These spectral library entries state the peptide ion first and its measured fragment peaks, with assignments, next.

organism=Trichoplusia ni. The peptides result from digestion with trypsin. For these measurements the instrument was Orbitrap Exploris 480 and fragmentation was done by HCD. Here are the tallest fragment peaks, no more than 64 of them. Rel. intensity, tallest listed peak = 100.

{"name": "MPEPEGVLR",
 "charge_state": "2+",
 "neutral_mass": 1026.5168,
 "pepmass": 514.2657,
 "peaks": {"130.135": 5, "148.885": 5, "169.685": 5, "175.120": [9, "y1"], "199.110": [22, "int PE-CO"], "201.107": [8, "a2"], "227.105": [21, "int PE"], "229.102": [10, "b2"], "258.162": 10, "284.814": 6, "288.206": [6, "y2"], "335.700": [28, "y6++"], "358.145": [14, "b3"], "444.296": [6, "y4"], "466.517": 5, "584.362": 6, "609.583": 7, "670.393": [100, "y6"], "727.282": 9, "777.320": 6, "799.437": [20, "y7"], "830.244": 6, "896.489": [29, "y8"]}}
Probability: 0.99

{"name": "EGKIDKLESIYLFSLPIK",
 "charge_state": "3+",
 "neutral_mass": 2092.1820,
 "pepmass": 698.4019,
 "peaks": {"120.082": [16, "imm F"], "129.103": [53, "y1-H2O"], "130.087": [9, "y1-NH3"], "136.077": [47, "imm Y"], "147.114": [22, "y1"], "155.119": 4, "173.130": [18, "int SI-CO"], "183.150": [21, "int LP-CO"], "186.126": [6, "int GK"], "201.125": [8, "int SI"], "211.146": [13, "int LP"], "215.141": [4, "int LE-CO"], "243.137": [4, "int LE"], "249.161": [25, "int IY-CO"], "260.199": [7, "y2"], "277.156": [13, "int IY"], "297.158": [4, "b3-H2O"], "330.186": 5, "357.252": [100, "y3"], "369.732": 4, "374.725": 5, "378.736": 4, "383.730": [8, "b7-H2O++"], "410.243": [10, "b4-H2O"], "428.253": [5, "b4"], "448.251": [7, "b8-H2O++"], "459.264": 5, "470.336": [15, "y4"], "477.771": 5, "482.761": 6, "491.768": [10, "b9-H2O++"], "493.246": 4, "525.271": [10, "b5-H2O"], "525.807": 6, "534.311": 16, "542.297": 4, "543.322": 9, "548.310": [7, "b10-H2O++"], "557.318": [4, "b10++"], "557.369": [28, "y5"], "606.334": 4, "615.845": 8, "624.851": 6, "630.341": 6, "653.367": [8, "b6-H2O"], "672.388": 6, "686.371": 5, "692.740": 4, "704.439": [67, "y6"], "766.451": [10, "b7-H2O"], "784.461": [7, "b7"], "817.524": [45, "y7"], "895.488": [4, "b8-H2O"], "913.506": [7, "b8"], "964.521": 4, "980.588": [51, "y8"], "982.526": [8, "b9-H2O"], "1000.542": [9, "b9"], "1093.673": [6, "y9"], "1095.617": [8, "b10-H2O"], "1113.621": [10, "b10"], "1180.703": [9, "y10"], "1258.675": [5, "b11-H2O"], "1309.743": [6, "y11"]}}
Probability: 0.99

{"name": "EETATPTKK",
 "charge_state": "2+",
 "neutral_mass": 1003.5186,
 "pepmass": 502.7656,
 "peaks": {"127.088": 4, "129.067": 4, "129.103": [39, "y1-H2O"], "130.087": [14, "y1-NH3"], "145.098": [12, "int TA-CO"], "147.114": [19, "y1"], "155.070": 3, "165.852": 3, "167.083": 7, "171.114": [5, "int TP-CO"], "173.093": [20, "int TA"], "189.598": 3, "195.078": 12, "199.109": [6, "int TP"], "213.088": 21, "230.152": [7, "int TK"], "231.099": [48, "a2"], "240.137": 4, "241.083": [30, "b2-H2O"], "256.131": 6, "257.200": [5, "y2-H2O"], "258.146": 5, "259.094": [22, "b2"], "275.210": [17, "y2"], "276.157": 3, "278.678": [6, "y5-H2O++"], "296.125": 4, "309.196": [5, "int PTK-H2O"], "314.136": 4, "324.121": 17, "327.205": [32, "int PTK"], "342.132": [40, "b3-H2O"], "345.216": 4, "353.122": 3, "360.144": [6, "b3"], "364.721": [7, "y7-H2O++"], "367.164": 11, "373.728": [9, "y7++"], "376.259": [9, "y3"], "385.175": 7, "395.158": 14, "413.169": [10, "b4-H2O"], "420.238": 4, "428.256": [4, "int TPTK"], "429.245": [5, "y8-H2O++"], "437.291": 3, "455.301": [13, "y4-H2O"], "473.311": [100, "y4"], "475.757": 5, "484.759": 17, "493.765": [24, "parent-H2O++"], "496.207": 6, "514.218": [7, "b5-H2O"], "530.333": 5, "556.348": [8, "y5-H2O"], "574.360": [52, "y5"], "627.389": [7, "y6-H2O"], "645.398": [29, "y6"], "728.345": 6, "728.438": [9, "y7-H2O"], "746.445": [68, "y7"], "875.489": [5, "y8"]}}
Probability: 0.99

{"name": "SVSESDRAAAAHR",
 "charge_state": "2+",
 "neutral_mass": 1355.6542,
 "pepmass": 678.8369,
 "peaks": {"128.512": 8, "137.325": 8, "159.114": [59, "a2"], "159.121": 11, "175.120": [100, "y1"], "180.397": 10, "187.109": [21, "b2"], "236.714": 8, "274.142": [9, "b3"], "295.153": [10, "y2-NH3"], "304.116": [7, "int SES"], "306.070": 8, "359.398": 7, "376.720": [92, "y7++"], "381.007": 8, "383.893": 7, "454.255": [10, "y4"], "477.751": [38, "y9++"], "525.293": [12, "y5"], "577.275": [10, "y11-NH3++"], "577.783": 12, "596.330": [27, "y6"], "648.822": 24, "649.324": 26, "661.322": 18, "663.833": 12, "664.334": 17, "669.835": [67, "parent-H2O++"], "670.329": [71, "parent-NH3++"], "735.407": [9, "y7-NH3"], "761.347": [13, "b7"], "937.467": [23, "y9-NH3"], "974.452": [15, "b10"], "1045.500": [37, "b11"], "1046.487": 8, "1066.509": [16, "y10-NH3"], "1093.516": 8, "1129.560": 8, "1138.551": 8, "1153.534": [26, "y11-NH3"], "1154.556": [42, "a12"], "1182.557": [72, "b12"], "1200.567": 11, "1314.925": 7, "1368.443": 8, "1392.396": 9}}
Probability: 0.99